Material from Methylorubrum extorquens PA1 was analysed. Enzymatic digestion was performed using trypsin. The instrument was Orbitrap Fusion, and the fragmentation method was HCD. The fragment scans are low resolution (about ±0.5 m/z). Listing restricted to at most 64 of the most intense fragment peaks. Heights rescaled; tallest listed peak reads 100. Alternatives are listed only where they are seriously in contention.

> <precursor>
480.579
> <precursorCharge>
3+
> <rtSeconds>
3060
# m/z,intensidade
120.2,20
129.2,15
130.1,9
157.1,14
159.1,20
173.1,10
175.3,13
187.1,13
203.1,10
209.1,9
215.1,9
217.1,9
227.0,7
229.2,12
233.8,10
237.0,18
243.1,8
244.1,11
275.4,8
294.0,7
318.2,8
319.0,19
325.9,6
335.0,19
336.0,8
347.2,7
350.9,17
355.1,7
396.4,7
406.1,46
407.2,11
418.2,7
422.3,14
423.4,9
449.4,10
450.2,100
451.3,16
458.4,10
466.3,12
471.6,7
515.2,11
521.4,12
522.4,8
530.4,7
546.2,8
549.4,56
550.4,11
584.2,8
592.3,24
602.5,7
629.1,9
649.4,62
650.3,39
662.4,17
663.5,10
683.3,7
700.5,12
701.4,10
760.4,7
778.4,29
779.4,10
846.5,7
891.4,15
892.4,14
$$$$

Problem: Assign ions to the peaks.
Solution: {"y1": 175.3, "y2": 335.0, "y3": 406.1, "y4": 592.3, "y5": 649.4, "y6": 778.4, "y7": 891.4, "y10^2": 602.5, "b2": 237.0, "b4": 450.2, "b5": 549.4, "b5^2": 275.4, "b6": 662.4, "b7^2": 396.4, "y1-H2O": 157.1, "y6-H2O": 760.4, "a2": 209.1, "imm(W)": 159.1, "y3 13C": 407.2, "b4 13C": 451.3, "b5 13C": 550.4, "y6 13C": 779.4}

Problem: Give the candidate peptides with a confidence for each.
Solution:
* HVNVVLEGWAC[Carbamidomethyl]R | 99%

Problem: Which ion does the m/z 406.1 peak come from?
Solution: m/z 406.1 is due to y3, that is, the last 3 residues (ACR), charge 1+.

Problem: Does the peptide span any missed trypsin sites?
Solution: Zero missed sites.

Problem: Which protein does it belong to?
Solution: Crp/Fnr family transcriptional regulator (BK022_05920, A0A1S1P8P8), residues 48 to 59.